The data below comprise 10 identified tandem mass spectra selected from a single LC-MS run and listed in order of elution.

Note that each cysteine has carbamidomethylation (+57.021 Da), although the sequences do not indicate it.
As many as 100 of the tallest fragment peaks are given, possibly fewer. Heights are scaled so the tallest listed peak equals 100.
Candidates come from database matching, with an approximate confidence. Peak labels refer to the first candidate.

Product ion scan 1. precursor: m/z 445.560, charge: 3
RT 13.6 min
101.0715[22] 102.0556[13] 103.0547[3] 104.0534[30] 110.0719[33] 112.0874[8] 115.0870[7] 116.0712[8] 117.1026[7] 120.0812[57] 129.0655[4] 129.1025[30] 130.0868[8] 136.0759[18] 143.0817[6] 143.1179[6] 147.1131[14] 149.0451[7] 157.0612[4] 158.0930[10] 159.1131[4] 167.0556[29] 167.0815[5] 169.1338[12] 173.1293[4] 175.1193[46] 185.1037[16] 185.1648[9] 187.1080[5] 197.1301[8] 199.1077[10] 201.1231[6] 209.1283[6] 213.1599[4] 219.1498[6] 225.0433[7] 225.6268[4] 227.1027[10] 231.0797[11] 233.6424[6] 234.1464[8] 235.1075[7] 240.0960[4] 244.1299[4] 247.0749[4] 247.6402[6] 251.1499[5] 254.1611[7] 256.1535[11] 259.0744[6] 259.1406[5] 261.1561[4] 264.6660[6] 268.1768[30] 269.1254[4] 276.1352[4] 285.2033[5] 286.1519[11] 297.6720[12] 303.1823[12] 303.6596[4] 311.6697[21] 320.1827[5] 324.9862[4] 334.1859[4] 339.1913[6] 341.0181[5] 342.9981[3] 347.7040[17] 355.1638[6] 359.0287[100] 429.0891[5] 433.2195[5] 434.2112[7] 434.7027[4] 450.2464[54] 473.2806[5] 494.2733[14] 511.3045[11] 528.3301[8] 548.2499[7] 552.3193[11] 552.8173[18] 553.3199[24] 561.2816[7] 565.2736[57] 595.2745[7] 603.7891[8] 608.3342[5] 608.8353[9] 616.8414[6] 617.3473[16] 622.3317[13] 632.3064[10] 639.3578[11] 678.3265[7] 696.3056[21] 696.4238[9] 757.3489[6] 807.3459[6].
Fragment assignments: y1 +R (175.12); y3 +FQ (450.25); y3++ (225.63); y4 +D (565.27); y9++ (603.79); b2 +KR (285.20); b4 +PE (511.30); b4++ (256.15); b5 +Q (639.36); b5++ (320.18); y1-NH3 (158.09); y2-NH3 (286.15); y3-NH3 (433.22); y4-NH3 (548.25); y6-NH3 (807.35); y9-NH3++ (595.27); b2-NH3 (268.18); b4-NH3 (494.27); b4-NH3++ (247.64); b5-NH3 (622.33); b5-NH3++ (311.67); b7-H2O++ (434.21); b7-NH3++ (434.70); internal-PEQ (355.16); imm Q (101.07); imm E (102.06); imm M (104.05); imm R-NH3 (112.09); imm F (120.08)
Shortlist:
- KRPEQMDFQR	high
Elemental formula: C56H91N19O17S
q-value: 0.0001

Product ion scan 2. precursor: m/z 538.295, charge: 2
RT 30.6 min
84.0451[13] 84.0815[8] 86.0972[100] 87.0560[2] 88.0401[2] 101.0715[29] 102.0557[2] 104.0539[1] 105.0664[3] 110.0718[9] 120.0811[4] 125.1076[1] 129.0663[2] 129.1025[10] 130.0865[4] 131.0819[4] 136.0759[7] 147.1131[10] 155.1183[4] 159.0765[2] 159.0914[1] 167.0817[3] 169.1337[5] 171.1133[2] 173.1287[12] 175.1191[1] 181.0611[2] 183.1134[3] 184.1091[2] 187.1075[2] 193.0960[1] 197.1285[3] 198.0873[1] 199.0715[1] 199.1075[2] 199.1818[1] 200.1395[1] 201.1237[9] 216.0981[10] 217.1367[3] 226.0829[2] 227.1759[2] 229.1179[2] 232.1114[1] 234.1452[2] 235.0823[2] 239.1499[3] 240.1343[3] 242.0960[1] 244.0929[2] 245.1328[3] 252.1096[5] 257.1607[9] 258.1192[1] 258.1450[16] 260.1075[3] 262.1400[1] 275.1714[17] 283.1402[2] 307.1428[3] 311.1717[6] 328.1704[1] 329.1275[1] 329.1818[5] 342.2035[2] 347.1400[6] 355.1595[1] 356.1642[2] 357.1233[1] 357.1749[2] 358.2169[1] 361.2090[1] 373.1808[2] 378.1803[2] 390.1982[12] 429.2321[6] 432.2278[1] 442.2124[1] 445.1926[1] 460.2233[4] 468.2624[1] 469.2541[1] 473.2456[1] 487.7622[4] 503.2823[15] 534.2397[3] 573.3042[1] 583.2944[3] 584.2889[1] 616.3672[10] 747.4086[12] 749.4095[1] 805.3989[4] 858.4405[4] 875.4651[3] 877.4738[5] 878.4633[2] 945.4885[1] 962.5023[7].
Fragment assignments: y1 +K (147.11); y2 +Q (275.17); y3 +D (390.20); y4 +L (503.28); y5 +I (616.37); y6 +M (747.41); y7 +Q (875.47); y8 +S (962.50); b2 +LS (201.12); b3 +Q (329.18); b4 +M (460.22); b5 +I (573.30); y1-H2O (129.10); y1-NH3 (130.09); y2-H2O (257.16); y2-NH3 (258.15); y7-NH3 (858.44); y7-H2O++ (429.23); b2-H2O (183.11); b3-H2O (311.17); b4-H2O (442.21); a2 (173.13); a4 (432.23); internal-SQ-H2O (198.09); internal-IL-CO (199.18); internal-SQ (216.10); internal-MI-CO (217.14); internal-IL (227.18); internal-LD (229.12); internal-QM-CO (232.11); internal-DQ (244.09); internal-MI (245.13); internal-QM (260.11); internal-SQM-H2O (329.13); internal-ILD (342.20); internal-SQM (347.14); internal-LDQ (357.17); internal-MIL (358.22); internal-MILD (473.25); imm Q-NH3 (84.05); imm K-NH3 (84.08); imm L/I (86.10); imm D (88.04); imm Q (101.07); imm M (104.05)
Shortlist:
- LSQMILDQK	high
Elemental formula: C46H82N12O15S
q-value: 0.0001

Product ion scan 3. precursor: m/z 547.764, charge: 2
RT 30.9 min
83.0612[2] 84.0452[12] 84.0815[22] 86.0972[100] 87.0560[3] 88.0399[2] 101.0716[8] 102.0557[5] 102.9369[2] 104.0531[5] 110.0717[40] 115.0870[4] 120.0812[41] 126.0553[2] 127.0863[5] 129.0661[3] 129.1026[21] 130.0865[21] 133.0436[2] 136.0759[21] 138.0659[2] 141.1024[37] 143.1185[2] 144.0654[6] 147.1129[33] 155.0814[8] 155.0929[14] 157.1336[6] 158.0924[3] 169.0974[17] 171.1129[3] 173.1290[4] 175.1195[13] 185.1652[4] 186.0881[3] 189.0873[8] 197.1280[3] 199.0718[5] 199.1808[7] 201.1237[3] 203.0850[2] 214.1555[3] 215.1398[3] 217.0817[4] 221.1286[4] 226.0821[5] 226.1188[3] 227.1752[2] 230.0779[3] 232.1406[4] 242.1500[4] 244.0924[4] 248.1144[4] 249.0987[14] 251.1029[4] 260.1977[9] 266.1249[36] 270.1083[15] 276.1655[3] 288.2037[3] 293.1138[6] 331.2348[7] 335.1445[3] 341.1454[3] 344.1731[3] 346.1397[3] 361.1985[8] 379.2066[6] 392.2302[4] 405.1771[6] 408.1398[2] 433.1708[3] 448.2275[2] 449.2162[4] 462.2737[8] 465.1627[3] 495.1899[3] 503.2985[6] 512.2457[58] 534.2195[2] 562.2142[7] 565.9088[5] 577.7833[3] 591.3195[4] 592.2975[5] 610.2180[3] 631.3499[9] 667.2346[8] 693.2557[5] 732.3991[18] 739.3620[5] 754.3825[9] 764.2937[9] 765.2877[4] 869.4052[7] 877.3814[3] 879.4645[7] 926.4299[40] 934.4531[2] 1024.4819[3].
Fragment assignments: y1 +K (147.11); y2 +I (260.20); y3 +A (331.23); y4 +M (462.27); y5 +E (591.32); y6 +Y (754.38); y7 +D (869.41); y8 +G (926.43); y9++ +P (512.25); b2 +AP (169.10); b3 +G (226.12); b4 +D (341.15); b7 +YEM (764.29); y1-H2O (129.10); y1-NH3 (130.09); a2 (141.10); internal-PG-CO (127.09); internal-PG (155.08); internal-MA (203.09); internal-PGD (270.11); internal-YE (293.11); internal-DYE (408.14); internal-PGDY (433.17); internal-GDYE (465.16); internal-YEMA (495.19); internal-PGDYE (562.21); internal-PGDYEM (693.26); imm E-H2O (84.05); imm K-NH3 (84.08); imm L/I (86.10); imm D (88.04); imm E (102.06); imm M (104.05); imm Y (136.08)
Shortlist:
- APGDYEMAIK	high
Elemental formula: C48H75N11O16S
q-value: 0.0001

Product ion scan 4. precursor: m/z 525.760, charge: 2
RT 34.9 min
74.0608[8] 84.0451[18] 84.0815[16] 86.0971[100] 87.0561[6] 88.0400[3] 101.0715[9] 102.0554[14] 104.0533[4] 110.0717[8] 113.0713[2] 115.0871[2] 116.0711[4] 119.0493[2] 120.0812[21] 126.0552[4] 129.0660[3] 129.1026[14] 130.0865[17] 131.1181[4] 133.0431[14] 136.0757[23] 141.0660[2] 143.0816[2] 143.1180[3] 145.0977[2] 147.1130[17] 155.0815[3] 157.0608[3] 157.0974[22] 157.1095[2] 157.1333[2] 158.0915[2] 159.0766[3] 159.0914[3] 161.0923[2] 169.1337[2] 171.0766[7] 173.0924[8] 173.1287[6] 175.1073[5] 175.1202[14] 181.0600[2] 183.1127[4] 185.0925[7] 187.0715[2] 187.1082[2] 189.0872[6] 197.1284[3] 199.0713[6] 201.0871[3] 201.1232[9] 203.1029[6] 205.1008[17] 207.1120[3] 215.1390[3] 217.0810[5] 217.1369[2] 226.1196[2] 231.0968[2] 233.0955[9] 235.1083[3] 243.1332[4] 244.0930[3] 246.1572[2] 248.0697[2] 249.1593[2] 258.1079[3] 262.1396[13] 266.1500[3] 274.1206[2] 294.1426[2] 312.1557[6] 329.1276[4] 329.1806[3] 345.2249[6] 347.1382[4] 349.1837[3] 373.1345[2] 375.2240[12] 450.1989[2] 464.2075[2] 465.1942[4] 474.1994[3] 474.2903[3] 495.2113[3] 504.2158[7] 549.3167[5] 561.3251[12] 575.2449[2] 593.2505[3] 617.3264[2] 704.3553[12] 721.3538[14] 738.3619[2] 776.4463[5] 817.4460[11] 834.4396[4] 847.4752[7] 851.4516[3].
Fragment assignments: y1 +K (147.11); y2 +D (262.14); y3 +L (375.22); y4 +V (474.29); y5 +S (561.33); y6 +C (721.35); y7 +L (834.44); b2 +ES (217.08); y1-H2O (129.10); y1-NH3 (130.09); b2-H2O (199.07); b3-H2O (312.16); a1 (102.06); a2 (189.09); internal-CSV-H2O (329.13); internal-CSV (347.14); imm E-H2O (84.05); imm K-NH3 (84.08); imm L/I (86.10); imm D (88.04); imm C(cam) (133.04)
Shortlist:
- ESLCSVLDK	high
Elemental formula: C43H75N11O17S
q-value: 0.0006

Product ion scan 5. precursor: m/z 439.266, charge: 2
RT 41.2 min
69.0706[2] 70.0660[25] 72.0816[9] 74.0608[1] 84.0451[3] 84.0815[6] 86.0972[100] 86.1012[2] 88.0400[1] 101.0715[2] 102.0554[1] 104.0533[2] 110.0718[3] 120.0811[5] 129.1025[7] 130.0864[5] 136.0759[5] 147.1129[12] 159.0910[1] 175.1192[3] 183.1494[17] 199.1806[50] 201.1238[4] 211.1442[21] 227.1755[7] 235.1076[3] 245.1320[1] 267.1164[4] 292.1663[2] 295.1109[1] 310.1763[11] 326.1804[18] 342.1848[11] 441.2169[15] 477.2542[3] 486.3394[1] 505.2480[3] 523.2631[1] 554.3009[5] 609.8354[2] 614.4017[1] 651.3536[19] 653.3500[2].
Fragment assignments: y1 +K (147.11); y2 +Y (310.18); y3 +M (441.22); y4 +I (554.30); y5 +P (651.35); y5++ (326.18); b2 +LI (227.18); y1-H2O (129.10); y1-NH3 (130.09); y2-H2O (292.17); a2 (199.18); internal-IP-CO (183.15); internal-IP (211.14); internal-IM (245.13); internal-MY-CO (267.12); internal-MY (295.11); internal-PIM (342.18); internal-PIMY (505.25); imm P (70.07); imm K-NH3 (84.08); imm L/I (86.10); imm M (104.05); imm Y (136.08)
Shortlist:
- LIPIMYK	high
Elemental formula: C43H72N8O9S
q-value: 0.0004

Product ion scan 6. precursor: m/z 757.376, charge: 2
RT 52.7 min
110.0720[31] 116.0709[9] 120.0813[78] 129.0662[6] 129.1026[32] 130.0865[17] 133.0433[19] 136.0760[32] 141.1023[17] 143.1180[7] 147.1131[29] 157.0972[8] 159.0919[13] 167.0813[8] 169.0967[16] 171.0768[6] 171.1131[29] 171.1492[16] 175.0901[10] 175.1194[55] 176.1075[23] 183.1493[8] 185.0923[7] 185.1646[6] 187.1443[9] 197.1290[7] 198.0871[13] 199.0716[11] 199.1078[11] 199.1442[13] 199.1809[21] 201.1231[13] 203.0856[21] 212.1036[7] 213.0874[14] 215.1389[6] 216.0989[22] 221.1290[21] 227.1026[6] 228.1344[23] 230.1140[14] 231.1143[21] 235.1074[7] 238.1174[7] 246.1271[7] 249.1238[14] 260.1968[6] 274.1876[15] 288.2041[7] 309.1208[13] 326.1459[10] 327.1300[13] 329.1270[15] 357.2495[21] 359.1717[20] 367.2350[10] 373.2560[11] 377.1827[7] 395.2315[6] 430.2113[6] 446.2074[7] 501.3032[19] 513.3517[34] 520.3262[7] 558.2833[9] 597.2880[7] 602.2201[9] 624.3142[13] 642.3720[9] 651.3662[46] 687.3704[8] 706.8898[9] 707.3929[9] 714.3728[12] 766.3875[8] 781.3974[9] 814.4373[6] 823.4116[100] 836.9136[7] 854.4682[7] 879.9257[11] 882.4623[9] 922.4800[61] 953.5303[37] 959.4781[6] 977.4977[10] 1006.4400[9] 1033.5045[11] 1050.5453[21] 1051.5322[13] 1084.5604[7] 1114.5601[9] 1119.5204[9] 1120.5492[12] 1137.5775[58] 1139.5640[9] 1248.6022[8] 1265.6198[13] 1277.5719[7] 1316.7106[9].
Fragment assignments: y1 +R (175.12); y2 +V (274.19); y3 +V (373.26); y4 +F (520.33); y5 +M (651.37); y6 +D (766.39); y7 +G (823.41); y8 +V (922.48); y9 +Q (1050.55); y10 +S (1137.58); y11 +Q (1265.62); b2 +FT (249.12); b3 +Q (377.18); y9-NH3 (1033.50); y10-NH3 (1120.55); y11-NH3 (1248.60); y11-H2O++ (624.31); b2-H2O (231.11); b3-H2O (359.17); b4-H2O (446.21); a2 (221.13); imm F (120.08)
Shortlist:
- FTQSQVGDMFVVR	high
Elemental formula: C67H104N18O20S
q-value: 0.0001

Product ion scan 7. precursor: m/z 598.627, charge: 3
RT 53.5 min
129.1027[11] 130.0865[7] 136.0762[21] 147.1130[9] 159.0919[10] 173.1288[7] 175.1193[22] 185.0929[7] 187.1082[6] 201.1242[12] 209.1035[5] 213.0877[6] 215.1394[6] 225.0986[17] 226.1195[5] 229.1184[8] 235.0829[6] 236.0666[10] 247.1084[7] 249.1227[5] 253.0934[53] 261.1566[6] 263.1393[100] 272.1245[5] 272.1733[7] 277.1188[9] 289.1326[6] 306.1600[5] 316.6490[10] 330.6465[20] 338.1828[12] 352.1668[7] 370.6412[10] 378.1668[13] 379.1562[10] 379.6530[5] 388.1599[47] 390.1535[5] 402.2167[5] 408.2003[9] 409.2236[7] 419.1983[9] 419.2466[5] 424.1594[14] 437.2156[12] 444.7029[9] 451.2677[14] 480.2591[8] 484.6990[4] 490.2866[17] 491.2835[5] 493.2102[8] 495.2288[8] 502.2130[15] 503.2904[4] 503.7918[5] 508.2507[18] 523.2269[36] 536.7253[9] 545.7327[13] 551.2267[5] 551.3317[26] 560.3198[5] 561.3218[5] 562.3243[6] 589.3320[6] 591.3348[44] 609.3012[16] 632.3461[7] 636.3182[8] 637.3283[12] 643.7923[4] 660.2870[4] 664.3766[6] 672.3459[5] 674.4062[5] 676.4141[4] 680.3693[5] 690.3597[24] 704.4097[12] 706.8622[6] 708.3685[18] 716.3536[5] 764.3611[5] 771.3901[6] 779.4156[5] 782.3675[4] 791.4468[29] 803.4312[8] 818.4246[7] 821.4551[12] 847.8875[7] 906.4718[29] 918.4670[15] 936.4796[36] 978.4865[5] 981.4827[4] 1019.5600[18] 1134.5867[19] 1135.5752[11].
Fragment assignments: y1 +R (175.12); y2 +M (306.16); y3 +L (419.25); y4 +A (490.29); y5 +T (591.33); y6 +L (704.41); y7 +S (791.45); y8 +D (906.47); y9 +L (1019.56); y10 +D (1134.59); y11++ +H (636.32); y14++ +GNV (771.39); b2 +DH (253.09); b4 +GN (424.16); b5 +V (523.23); b6 +H (660.29); b6++ (330.65); b7++ +D (388.16); b8++ +L (444.70); b9++ +D (502.21); b10++ +S (545.73); y2-NH3 (289.13); y3-NH3 (402.22); b2-H2O (235.08); b7-H2O++ (379.16); b9-H2O++ (493.21); b10-H2O++ (536.73); b12-H2O++ (643.79); a2 (225.10); a5 (495.23); internal-SL-CO (173.13); internal-SL (201.12); internal-LT (215.14); internal-DL (229.12); internal-HGNV (408.20)
Shortlist:
- DHGNVHDLDSLTALMR	high
Elemental formula: C74H120N24O26S
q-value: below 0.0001

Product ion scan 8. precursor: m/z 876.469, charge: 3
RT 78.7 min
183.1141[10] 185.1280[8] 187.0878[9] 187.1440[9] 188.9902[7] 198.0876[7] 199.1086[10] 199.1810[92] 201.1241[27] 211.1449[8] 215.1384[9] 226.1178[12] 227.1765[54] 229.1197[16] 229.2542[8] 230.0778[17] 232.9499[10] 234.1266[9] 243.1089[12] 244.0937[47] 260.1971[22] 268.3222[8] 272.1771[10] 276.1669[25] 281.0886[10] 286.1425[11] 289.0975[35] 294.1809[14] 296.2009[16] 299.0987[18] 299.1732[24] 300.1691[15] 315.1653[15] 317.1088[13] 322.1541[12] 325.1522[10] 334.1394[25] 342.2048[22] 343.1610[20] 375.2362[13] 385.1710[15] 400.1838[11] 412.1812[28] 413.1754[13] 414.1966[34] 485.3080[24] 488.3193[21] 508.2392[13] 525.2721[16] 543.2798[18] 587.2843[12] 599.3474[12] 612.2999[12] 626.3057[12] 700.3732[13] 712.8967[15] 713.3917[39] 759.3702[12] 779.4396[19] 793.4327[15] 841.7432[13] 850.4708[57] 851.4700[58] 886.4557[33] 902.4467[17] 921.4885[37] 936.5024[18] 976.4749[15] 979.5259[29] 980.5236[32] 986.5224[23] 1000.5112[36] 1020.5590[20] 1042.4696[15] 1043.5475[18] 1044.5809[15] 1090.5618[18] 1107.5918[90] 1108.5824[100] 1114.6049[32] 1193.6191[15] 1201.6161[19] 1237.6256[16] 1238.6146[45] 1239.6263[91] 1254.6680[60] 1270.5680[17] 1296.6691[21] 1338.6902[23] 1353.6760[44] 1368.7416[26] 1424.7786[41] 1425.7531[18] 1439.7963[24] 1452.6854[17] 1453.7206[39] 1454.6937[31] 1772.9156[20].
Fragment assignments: y2 +LK (260.20); y4 +PQ (485.31); y5 +N (599.35); y6 +N (713.39); y8 +AH (921.49); y9 +V (1020.56); y10 +S (1107.59); y11 +F (1254.67); y14++ +FAI (793.43); y16++ +AD (886.46); y18++ +TV (986.52); b2 +IL (227.18); b3 +D (342.20); b5 +NS (543.28); y10-NH3 (1090.56); y11-NH3 (1237.63); b5-H2O (525.27); a2 (199.18); internal-VAD (286.14); internal-DNS-H2O (299.10); internal-NSL (315.17); internal-DNS (317.11); internal-ADF (334.14); internal-LDN (343.16)
Shortlist:
- ILDNSLTVADFAIFSVAHNNPQLK	high
Elemental formula: C119H187N31O36
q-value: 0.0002
Apparently also in the isolation window: GIQDVMQEAQYLVTR/2 at m/z 875.95, with y2 (276.17); b3 (299.17); y3 (375.24); b4 (414.20); y4 (488.32); y6 (779.44); y8 (979.53); y10 (1238.61)

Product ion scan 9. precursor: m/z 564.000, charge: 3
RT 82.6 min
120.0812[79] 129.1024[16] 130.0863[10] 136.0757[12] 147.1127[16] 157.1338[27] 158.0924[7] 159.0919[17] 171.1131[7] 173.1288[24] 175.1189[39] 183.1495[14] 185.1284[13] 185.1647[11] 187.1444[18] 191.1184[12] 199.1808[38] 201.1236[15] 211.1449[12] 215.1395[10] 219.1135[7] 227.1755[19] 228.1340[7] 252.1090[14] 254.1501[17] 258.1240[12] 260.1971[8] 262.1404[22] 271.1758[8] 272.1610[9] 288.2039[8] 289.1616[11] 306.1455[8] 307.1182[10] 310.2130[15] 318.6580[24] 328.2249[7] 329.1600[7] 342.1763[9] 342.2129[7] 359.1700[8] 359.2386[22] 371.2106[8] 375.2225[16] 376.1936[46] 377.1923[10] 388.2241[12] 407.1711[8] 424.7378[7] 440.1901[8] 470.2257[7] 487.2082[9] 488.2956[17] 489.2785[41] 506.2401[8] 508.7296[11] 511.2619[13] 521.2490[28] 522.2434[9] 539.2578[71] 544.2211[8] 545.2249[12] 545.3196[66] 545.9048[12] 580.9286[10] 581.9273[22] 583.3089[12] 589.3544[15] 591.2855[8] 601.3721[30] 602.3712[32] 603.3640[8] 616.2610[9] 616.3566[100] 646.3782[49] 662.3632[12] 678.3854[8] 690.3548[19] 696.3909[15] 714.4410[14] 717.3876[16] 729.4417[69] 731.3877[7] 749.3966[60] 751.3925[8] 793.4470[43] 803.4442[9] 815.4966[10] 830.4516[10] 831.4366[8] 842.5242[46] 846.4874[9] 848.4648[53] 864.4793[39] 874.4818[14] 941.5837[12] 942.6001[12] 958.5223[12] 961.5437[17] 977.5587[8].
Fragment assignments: y1 +R (175.12); y2 +L (288.20); y3 +A (359.24); y4 +W (545.32); y5 +A (616.36); y6 +L (729.44); y7 +L (842.52); y8 +V (941.58); b2 +HN (252.11); b4 +TS (440.19); b5 +V (539.26); b6++ +P (318.66); b7 +L (749.40); b8 +V (848.46); b8++ (424.74); b9 +L (961.54); y1-NH3 (158.09); y2-NH3 (271.18); y3-NH3 (342.21); b5-H2O (521.25); b7-H2O (731.39); b8-H2O (830.45); b8-NH3 (831.44); a5 (511.26); internal-VPL (310.21); internal-AWA (329.16); internal-LAW (371.21); imm W (159.09)
Shortlist:
- HNTSVPLVLLAWALR	high
Elemental formula: C79H128N22O19
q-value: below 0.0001

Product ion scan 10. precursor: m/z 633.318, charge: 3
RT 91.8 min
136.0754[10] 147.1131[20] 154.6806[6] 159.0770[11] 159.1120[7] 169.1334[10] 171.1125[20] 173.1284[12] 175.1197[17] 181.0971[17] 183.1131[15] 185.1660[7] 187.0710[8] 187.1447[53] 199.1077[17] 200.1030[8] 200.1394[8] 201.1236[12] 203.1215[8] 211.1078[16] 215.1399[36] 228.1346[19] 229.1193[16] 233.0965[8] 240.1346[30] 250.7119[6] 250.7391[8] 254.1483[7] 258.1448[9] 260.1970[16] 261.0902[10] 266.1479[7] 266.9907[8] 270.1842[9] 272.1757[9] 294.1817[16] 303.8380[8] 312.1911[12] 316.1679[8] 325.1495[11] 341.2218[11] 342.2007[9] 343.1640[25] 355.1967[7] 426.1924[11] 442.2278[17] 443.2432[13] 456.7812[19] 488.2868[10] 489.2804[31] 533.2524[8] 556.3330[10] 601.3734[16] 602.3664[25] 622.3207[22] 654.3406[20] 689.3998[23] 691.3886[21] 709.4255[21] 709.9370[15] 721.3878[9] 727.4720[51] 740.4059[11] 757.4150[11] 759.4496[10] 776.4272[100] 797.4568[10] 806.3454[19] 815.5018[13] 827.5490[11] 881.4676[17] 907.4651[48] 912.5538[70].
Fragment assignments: y1 +R (175.12); y4 +NSL (489.28); y5 +L (602.37); y6 +S (689.40); y7 +S (776.43); y8 +M (907.47); b2 +AS (159.08); b3 +V (258.14); y12-H2O++ (654.34); b3-H2O (240.13); b5-H2O (426.19)
Shortlist:
- ASVADEFGTLMSSLNSLR	fairly high
Elemental formula: C80H132N22O29S
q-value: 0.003

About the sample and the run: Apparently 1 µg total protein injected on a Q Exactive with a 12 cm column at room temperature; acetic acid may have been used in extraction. Protein digestion was performed with trypsin. The technique used to fragment the peptides was HCD.